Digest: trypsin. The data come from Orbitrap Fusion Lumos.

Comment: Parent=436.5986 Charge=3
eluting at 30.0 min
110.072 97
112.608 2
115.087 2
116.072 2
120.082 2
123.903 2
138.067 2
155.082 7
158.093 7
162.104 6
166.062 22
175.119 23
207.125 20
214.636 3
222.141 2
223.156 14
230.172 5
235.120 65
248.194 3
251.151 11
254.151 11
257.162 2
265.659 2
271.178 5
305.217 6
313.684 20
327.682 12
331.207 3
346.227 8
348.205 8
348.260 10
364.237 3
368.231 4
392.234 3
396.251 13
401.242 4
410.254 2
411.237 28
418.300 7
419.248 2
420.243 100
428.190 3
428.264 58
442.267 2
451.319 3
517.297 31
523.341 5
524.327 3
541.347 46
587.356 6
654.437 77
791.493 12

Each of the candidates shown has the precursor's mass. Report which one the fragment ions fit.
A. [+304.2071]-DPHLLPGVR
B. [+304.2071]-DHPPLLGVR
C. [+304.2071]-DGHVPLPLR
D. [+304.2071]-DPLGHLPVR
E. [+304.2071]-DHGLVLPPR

A.

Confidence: 99%
Annotation: 110.072 -> H immonium, 155.082 -> internal PG, 158.093 -> y1-NH3, 175.119 -> y1, 207.125 -> internal PH-CO, 214.636 -> y4++, 223.156 -> internal HL-CO, 235.120 -> internal PH, 251.151 -> internal HL, 254.151 -> internal PGV, 257.162 -> y2-NH3, 271.178 -> y5++, 305.217 -> whole tag, 327.682 -> b3++, 331.207 -> y3, 348.205 -> internal PHL, 364.237 -> internal HLL, 396.251 -> y7++, 410.254 -> y4-H2O, 411.237 -> y4-NH3, 420.243 -> b1, 428.264 -> y4, 517.297 -> b2, 524.327 -> y5-NH3, 541.347 -> y5, 654.437 -> y6, 791.493 -> y7